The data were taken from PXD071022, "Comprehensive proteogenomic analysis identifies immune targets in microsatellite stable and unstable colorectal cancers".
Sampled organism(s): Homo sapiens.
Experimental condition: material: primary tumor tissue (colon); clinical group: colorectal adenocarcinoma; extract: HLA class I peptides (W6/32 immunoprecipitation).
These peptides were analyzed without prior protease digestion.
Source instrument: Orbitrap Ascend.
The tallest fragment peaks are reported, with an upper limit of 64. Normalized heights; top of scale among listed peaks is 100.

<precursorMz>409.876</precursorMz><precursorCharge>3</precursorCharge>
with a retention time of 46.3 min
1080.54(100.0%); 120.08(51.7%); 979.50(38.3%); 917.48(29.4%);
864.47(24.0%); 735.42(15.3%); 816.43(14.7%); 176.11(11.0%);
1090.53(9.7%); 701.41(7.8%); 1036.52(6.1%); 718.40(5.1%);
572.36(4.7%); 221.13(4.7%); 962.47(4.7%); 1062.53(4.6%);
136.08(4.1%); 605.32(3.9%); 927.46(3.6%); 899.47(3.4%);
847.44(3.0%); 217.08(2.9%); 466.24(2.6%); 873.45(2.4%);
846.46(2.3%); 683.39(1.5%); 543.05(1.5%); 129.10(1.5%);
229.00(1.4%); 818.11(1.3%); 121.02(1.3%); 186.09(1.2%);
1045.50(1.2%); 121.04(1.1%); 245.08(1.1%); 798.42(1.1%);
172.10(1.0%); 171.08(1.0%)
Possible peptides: {"FTDELRQRY": "99%"}
Molecular formula: C54H82N16O17
Monoisotopic mass: 1226.6044 Da
Share of listed intensity explained: 67%
Backbone bonds with an ion: 4 of 8
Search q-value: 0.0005
Protein's organism: Homo sapiens
Precursor neutral mass: 1226.606 Da
Residues the ladder does not order: E4-R6, Q7-Y9
Peak identities:
y8	1080.54
imm F	120.08
y7	979.50
y6	864.47
y5-NH3	718.40
a2	221.13
y7-NH3	962.47
y8-H2O	1062.53
imm Y	136.08
y4-NH3	605.32
y6-NH3	847.44
int TD	217.08
y3	466.24
y6-H2O	846.46
int DE	245.08